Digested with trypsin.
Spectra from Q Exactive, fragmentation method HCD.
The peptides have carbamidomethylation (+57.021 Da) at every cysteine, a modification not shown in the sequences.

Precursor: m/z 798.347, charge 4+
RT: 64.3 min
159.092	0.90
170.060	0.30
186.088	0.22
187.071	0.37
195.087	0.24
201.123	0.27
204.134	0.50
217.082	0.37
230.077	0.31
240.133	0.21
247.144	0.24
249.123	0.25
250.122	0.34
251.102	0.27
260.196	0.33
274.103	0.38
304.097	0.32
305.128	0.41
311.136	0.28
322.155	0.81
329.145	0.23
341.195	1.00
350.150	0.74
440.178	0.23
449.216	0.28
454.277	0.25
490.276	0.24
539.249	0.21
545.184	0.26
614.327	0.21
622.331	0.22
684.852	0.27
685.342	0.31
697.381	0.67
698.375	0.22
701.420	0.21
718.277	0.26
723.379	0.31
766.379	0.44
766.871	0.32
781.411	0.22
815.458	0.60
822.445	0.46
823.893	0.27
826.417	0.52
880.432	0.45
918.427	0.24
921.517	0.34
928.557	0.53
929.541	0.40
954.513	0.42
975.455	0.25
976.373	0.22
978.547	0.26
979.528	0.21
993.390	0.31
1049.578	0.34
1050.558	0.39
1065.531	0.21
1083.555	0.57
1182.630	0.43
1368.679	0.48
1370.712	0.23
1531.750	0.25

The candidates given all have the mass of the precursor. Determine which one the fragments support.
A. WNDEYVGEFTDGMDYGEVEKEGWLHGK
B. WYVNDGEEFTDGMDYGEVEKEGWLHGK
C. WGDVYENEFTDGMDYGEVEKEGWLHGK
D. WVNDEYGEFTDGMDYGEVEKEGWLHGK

B (WYVNDGEEFTDGMDYGEVEKEGWLHGK).

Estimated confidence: 99%
Labelled peaks: y3 at 341.195, W immonium at 159.092, a2 at 322.155, b2 at 350.150, y6 at 697.381, y9 at 1083.555, y7 at 826.417, y2 at 204.134, y12 at 1368.679, y13++ at 766.379, y10 at 1182.630, y8 at 954.513, int. TDG at 274.103, int. TD at 217.082, int. GE at 187.071, int. DGM at 304.097, int. ND at 230.077, b8 at 993.390, b3 at 449.216, y14++ at 823.893, y12++ at 684.852, b6-NH3 at 718.277, y13 at 1531.750, y4 at 454.277, int. FT at 249.123, y17++ at 975.455, int. HG at 195.087, int. VND at 329.145, b8-NH3 at 976.373, y9-H2O at 1065.531